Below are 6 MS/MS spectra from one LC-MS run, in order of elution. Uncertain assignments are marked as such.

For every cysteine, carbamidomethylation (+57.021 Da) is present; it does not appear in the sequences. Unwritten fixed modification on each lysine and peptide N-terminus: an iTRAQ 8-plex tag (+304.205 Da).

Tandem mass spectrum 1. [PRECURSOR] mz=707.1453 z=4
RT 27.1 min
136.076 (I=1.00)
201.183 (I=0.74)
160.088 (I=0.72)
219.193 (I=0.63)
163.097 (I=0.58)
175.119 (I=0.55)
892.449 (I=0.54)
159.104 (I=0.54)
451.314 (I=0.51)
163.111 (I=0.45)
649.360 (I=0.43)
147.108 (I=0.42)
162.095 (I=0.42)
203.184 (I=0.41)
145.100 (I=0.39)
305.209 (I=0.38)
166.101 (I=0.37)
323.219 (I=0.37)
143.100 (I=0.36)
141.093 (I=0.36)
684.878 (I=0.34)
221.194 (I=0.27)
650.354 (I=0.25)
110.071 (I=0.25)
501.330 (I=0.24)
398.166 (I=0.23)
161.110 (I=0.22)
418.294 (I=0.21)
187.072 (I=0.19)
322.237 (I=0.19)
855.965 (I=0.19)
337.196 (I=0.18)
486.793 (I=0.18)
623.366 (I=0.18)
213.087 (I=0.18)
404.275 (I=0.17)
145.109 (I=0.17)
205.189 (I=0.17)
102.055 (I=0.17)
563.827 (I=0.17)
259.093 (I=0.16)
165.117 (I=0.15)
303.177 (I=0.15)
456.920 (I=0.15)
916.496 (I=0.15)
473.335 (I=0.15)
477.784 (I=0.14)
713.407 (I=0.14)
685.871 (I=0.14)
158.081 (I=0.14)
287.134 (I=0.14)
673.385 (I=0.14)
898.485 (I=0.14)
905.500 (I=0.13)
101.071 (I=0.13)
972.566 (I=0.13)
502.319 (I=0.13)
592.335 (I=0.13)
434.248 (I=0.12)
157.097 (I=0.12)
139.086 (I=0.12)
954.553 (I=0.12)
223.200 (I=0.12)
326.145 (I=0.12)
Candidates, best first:
1. TLPN(deam)GQVVGEVTKPETINYR picked at isotope +1: 55%
Explained peaks: 101.071: Q immonium | 102.055: E immonium | 136.076: Y immonium | 175.119: y1 | 305.209: whole tag | 501.330: b2-H2O | 713.407: y9 2+ | 855.965: y12 2+ | 892.449: y7 | 898.485: b6-H2O | 905.500: y13 2+ | 916.496: b6

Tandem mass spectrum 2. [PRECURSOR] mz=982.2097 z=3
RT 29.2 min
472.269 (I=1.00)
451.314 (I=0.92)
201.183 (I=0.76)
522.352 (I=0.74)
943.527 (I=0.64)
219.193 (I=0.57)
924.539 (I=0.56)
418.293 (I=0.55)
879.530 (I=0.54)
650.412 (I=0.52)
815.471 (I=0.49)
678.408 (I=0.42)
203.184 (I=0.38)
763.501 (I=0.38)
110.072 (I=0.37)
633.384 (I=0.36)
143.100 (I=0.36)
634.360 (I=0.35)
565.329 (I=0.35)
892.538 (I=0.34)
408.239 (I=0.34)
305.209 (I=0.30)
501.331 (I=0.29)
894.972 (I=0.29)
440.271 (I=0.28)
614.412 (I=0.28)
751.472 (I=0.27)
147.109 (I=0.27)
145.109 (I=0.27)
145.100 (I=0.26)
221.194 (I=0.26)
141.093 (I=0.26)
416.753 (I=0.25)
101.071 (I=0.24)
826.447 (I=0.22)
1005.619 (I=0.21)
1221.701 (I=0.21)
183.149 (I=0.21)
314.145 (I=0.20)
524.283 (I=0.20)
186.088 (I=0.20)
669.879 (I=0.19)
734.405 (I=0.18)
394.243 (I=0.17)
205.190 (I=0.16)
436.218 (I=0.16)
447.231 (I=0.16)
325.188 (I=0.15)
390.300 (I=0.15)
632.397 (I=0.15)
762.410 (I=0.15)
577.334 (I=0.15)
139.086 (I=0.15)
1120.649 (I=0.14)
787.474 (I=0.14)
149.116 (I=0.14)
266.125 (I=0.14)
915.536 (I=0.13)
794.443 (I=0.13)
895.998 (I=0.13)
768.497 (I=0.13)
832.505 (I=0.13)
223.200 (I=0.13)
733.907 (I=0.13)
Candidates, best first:
1. IM(ox)IHQPLGGAQGQATDIEIQAK picked at isotope +1: 99%
PTMs: oxidation on M2
Theoretical neutral mass: 2942.6109 Da
Explained intensity: 67%
Bond coverage: 19 of 21
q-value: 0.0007
Protein: ATP-dependent Clp protease proteolytic subunit (clpP, B0JSW5)
Explained peaks: 101.071: Q immonium | 110.072: H immonium | 186.088: int QG | 266.125: int HQ | 305.209: whole tag | 314.145: int QGQ | 325.188: int PLGG | 390.300: a1 | 408.239: b4 2+ | 418.293: b1 | 451.314: y1 | 472.269: b5 2+ | 501.331: b2-CH4SO | 522.352: y2 | 524.283: int PLGGAQ | 565.329: b2 | 577.334: b7 2+ | 614.412: b3-CH4SO | 632.397: y3-H2O | 633.384: y3-NH3 | 634.360: b9 2+ | 650.412: y3 | 669.879: b10 2+ | 678.408: b3 | 733.907: b11 2+ | 734.405: b11 2+ isotope | 751.472: b4-CH4SO | 762.410: b12 2+ | 763.501: y4 | 787.474: a4 | 794.443: y12-H2O 2+ | 815.471: b4 | 826.447: b13 2+ | 879.530: b5-CH4SO | 892.538: y5 | 915.536: a5 | 943.527: b5 | 1005.619: y6 | 1120.649: y7 | 1221.701: y8

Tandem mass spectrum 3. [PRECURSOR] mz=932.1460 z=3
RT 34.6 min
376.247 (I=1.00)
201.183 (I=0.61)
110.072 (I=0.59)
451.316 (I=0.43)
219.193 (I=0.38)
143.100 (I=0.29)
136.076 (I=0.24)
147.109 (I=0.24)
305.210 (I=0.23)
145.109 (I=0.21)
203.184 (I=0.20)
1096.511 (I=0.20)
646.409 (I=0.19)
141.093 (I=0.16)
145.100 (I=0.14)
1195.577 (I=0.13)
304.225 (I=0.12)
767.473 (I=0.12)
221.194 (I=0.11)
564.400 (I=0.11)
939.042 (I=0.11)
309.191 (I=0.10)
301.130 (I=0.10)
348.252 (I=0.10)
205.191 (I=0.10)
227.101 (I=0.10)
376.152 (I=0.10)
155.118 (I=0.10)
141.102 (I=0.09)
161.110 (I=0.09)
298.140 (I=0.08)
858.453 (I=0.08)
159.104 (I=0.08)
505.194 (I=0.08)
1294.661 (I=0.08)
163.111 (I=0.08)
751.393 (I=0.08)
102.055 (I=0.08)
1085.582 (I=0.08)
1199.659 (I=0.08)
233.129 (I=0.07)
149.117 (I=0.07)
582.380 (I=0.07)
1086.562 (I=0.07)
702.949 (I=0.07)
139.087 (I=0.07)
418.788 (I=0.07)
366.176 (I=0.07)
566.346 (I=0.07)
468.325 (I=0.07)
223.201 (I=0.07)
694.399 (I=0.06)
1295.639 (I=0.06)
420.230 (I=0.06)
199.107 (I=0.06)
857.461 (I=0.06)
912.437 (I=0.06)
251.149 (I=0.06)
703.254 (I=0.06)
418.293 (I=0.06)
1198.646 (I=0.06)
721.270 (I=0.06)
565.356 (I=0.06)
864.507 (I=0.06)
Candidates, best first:
1. APYDESEVVYHLDLYENK picked at isotope +2: 99%
PTMs: only the fixed ones
Theoretical neutral mass: 2791.4166 Da
Explained intensity: 42%
Bond coverage: 11 of 17
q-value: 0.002
Protein: Phycobilisome rod linker polypeptide (cpcC1, B0JHB8)
Explained peaks: 102.055: E immonium | 110.072: H immonium | 136.076: Y immonium | 305.210: whole tag | 348.252: a1 | 366.176: int HLD | 376.247: b1 | 420.230: y4-H2O 2+ | 451.316: y1 | 505.194: int PYDE | 565.356: y2 | 694.399: y3 | 751.393: b4 | 857.461: y4 | 1085.582: y6 | 1096.511: b7 | 1195.577: b8 | 1198.646: y7 | 1199.659: y7 isotope | 1294.661: b9

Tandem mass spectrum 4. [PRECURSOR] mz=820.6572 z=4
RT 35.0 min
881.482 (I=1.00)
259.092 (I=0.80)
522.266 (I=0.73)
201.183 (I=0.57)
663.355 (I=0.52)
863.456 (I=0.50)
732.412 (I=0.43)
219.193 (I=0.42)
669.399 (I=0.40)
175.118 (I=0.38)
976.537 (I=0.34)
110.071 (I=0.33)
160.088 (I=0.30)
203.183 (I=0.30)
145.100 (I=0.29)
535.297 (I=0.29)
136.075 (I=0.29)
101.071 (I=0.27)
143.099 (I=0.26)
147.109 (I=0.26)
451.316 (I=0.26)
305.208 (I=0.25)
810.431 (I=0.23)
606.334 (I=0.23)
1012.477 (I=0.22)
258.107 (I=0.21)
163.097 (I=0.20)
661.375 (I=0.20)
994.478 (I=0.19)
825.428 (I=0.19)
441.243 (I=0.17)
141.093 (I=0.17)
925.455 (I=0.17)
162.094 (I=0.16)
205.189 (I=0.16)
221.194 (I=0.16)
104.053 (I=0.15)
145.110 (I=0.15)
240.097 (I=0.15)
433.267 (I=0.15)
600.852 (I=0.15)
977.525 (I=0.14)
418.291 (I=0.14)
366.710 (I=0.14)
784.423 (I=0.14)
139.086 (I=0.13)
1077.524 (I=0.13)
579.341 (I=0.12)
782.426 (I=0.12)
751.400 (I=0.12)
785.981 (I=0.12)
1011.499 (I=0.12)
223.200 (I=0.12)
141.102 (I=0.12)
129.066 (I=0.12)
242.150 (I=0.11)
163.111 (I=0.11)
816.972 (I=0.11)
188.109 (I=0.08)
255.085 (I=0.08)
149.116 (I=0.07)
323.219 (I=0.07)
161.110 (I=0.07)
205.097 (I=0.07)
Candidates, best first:
1. TEAGFN(deam)SINSSTDFEGDFKVPSYR picked at isotope +2: 80%
2. TEAGFNSIN(deam)SSTDFEGDFKVPSYR picked at isotope +2: 10%
Protein: Photosystem II extrinsic protein O (psbO, B0JTE4)
Explained peaks (first sequence): 136.075: Y immonium | 175.118: y1 | 240.097: int EAG-H2O | 258.107: int EAG | 305.208: whole tag | 522.266: y4 | 535.297: b2 | 600.852: y7 2+ | 606.334: b3 | 663.355: b4 | 751.400: y10 2+ | 782.426: a5 | 810.431: b5 | 925.455: b6 | 994.478: b7-H2O | 1011.499: y15-NH3 2+ | 1012.477: b7

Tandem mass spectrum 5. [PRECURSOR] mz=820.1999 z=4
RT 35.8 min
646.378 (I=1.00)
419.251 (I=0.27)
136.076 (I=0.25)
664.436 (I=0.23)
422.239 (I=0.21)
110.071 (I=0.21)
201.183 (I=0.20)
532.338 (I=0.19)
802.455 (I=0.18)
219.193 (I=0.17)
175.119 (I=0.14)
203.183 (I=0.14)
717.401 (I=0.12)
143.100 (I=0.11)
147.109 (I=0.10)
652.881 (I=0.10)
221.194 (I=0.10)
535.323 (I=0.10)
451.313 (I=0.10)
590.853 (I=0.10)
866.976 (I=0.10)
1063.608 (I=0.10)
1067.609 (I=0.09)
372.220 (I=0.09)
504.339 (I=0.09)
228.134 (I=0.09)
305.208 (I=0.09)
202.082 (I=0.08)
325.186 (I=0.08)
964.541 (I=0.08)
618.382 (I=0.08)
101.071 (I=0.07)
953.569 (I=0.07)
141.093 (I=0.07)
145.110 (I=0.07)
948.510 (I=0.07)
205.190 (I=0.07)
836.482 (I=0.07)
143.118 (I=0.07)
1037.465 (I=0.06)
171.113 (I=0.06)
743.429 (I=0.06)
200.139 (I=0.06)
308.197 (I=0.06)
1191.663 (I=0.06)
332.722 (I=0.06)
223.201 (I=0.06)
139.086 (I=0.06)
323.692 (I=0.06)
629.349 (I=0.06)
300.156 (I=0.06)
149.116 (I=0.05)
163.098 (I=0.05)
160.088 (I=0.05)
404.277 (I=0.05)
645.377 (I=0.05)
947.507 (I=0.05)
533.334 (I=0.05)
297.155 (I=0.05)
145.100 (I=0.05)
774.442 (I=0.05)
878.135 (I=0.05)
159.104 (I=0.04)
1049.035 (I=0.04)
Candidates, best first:
1. NLNPPLNLSNYEGIELQVQGDGKR picked at isotope +1: 98%
PTMs: only the fixed ones
Theoretical neutral mass: 3275.7724 Da
Explained intensity: 66%
Bond coverage: 18 of 23
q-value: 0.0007
Protein: NADH:ubiquinone oxidoreductase intermediate-associated protein 30 domain-containing protein (MAE_63100, B0JLD3)
Explained peaks: 101.071: Q immonium | 136.076: Y immonium | 143.118: int GI-CO | 171.113: int GI | 175.119: y1 | 200.139: int LN-CO | 202.082: int SN | 228.134: int LN | 300.156: int EGI | 308.197: int PPL | 325.186: int LNP | 332.722: y3 2+ | 419.251: b1 | 422.239: int LNPP | 504.339: a2 | 532.338: b2 | 535.323: int PPLNL | 618.382: a3 | 629.349: b3-NH3 | 646.378: b3 | 652.881: y9 2+ | 664.436: y3 | 717.401: y10 2+ | 743.429: b4 | 802.455: y12 2+ | 836.482: y5 | 866.976: y13 2+ | 947.507: y6-NH3 | 948.510: y14 2+ | 953.569: b6 | 964.541: y6 | 1049.035: y16 2+ | 1063.608: y7 | 1067.609: b7 | 1191.663: y8

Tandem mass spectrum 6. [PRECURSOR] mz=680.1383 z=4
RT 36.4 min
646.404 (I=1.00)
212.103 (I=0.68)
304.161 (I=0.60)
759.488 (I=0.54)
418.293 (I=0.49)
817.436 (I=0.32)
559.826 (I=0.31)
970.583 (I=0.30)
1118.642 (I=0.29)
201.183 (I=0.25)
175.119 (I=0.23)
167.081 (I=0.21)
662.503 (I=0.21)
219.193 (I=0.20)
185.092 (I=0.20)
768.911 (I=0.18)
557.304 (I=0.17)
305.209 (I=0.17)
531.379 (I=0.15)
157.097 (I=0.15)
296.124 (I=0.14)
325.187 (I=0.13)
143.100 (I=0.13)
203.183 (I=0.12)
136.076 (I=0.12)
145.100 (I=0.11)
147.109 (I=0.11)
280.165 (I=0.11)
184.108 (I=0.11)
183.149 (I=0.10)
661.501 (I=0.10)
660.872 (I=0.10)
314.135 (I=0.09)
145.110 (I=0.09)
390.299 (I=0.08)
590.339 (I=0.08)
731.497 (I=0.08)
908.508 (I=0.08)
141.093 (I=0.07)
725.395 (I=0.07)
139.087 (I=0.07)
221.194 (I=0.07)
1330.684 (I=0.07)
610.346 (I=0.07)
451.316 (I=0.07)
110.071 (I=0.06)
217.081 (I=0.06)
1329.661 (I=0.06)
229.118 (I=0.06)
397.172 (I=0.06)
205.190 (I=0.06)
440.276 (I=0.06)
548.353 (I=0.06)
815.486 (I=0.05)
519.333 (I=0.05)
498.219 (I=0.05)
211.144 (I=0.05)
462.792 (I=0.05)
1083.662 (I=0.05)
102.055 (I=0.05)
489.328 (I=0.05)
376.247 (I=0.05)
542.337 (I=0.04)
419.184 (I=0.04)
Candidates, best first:
1. ILDLPNLPSETTPIGKDER picked at isotope +1: 99%
PTMs: only the fixed ones
Theoretical neutral mass: 2715.5268 Da
Explained intensity: 72%
Bond coverage: 15 of 18
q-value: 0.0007
Protein: Serine--tRNA ligase (serS, B0JTT9)
Explained peaks: 102.055: E immonium | 157.097: int PS-CO | 167.081: int PS-H2O | 175.119: y1 | 183.149: int LP-CO | 184.108: int PN-CO | 185.092: int PS | 211.144: int LP | 212.103: int PN | 217.081: int SE | 229.118: int LD | 296.124: int PSE-H2O | 304.161: y2 | 305.209: whole tag | 314.135: int PSE | 325.187: int LPN | 390.299: a1 | 418.293: b1 | 419.184: y3 | 531.379: b2 | 559.826: y7 2+ | 610.346: y8 2+ | 646.404: b3 | 660.872: y9 2+ | 725.395: y10 2+ | 731.497: a4 | 759.488: b4 | 768.911: y11 2+ | 815.486: int PIGKD | 817.436: y12 2+ | 908.508: y5 | 970.583: b6 | 1083.662: b7 | 1118.642: y7

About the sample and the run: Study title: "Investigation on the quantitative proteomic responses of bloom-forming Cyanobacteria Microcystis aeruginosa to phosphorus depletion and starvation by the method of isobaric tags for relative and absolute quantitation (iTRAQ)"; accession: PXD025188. The sample was taken from Microcystis aeruginosa. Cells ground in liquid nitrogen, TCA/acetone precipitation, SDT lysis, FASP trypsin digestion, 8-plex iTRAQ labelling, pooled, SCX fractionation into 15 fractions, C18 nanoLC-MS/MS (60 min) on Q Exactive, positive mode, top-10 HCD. Sample details: strain: FACHB-905; material: cells; medium: BG-11 with varied phosphorus; time: 7 days; mixed conditions: phosphorus 5.4 mg/L (2 replicates), 0.054 mg/L (3 replicates), 0 mg/L (3 replicates); fraction: SCX fraction 10. Proteins were cut into peptides with trypsin. MS/MS on Q Exactive HF, fragmentation by HCD.